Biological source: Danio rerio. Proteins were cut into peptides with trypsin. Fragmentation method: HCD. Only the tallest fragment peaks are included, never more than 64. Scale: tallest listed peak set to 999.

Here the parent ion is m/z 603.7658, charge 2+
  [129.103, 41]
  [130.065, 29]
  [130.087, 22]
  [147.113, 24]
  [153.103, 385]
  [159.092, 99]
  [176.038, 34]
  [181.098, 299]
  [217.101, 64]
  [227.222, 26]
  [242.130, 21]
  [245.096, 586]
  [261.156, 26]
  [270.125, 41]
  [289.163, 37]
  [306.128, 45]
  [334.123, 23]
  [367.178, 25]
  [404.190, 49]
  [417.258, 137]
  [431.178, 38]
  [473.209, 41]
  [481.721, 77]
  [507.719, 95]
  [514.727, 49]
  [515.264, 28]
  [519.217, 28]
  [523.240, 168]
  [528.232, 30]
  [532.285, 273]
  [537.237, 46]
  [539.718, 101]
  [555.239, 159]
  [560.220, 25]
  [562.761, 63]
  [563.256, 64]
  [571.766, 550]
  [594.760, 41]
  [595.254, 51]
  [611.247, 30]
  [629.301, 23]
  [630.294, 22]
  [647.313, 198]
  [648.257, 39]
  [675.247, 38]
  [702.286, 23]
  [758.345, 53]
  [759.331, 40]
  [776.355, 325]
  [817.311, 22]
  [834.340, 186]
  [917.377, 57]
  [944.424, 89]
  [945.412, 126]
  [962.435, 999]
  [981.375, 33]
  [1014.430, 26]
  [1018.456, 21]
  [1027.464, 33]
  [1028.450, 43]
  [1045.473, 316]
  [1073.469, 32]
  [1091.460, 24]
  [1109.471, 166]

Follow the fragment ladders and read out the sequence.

The 2+ precursor at m/z 603.7658 corresponds to a neutral mass of 1205.517 Da.

y series | from C-terminus | start H2O + H+ (19.018):
y1 147.113: +128.095 = K
y2 261.156: +114.043 = N
y3 417.258: +156.102 = R
y4 532.285: +115.027 = D
y5 647.313: +115.028 = D
y6 776.355: +129.042 = E
y7 962.435: +186.080 = W
y8 1109.471: +147.036 = M(+15.99)
Taking the last y ion from MH+ leaves 97.05 = P

Beginning at a proton (1.007), read the b ions from the N-terminus:
b2 245.096: +244.089 = a mass that would fit D + E, or M(+15.99) + P
b3 431.178: +186.082 = W
b4 560.220: +129.042 = E
b5 675.247: +115.027 = D

So the match is PM[Oxidation]WEDDRNK, and its mass works out to 1205.514 Da.

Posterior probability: 0.99
Assignments: 147.113 = y1, 261.156 = y2, 417.258 = y3, 532.285 = y4, 647.313 = y5, 776.355 = y6, 962.435 = y7, 481.721 = y7++, 1109.471 = y8, 555.239 = y8++, 245.096 = b2, 431.178 = b3, 560.220 = b4, 675.247 = b5, 129.103 = y1-H2O, 130.087 = y1-NH3, 515.264 = y4-NH3, 629.301 = y5-H2O, 758.345 = y6-H2O, 759.331 = y6-NH3, 944.424 = y7-H2O, 945.412 = y7-NH3, 473.209 = y7-NH3++, 1045.473 = y8-CH4SO, 1091.460 = y8-H2O, 523.240 = y8-CH4SO++, 181.098 = b2-CH4SO, 367.178 = b3-CH4SO, 611.247 = b5-CH4SO, 217.101 = a2, 571.766 = prec-CH4SO++, 594.760 = prec-H2O++, 595.254 = prec-NH3++, 306.128 = int. M[Oxidation]W-CO, 334.123 = int. M[Oxidation]W, 159.092 = W immonium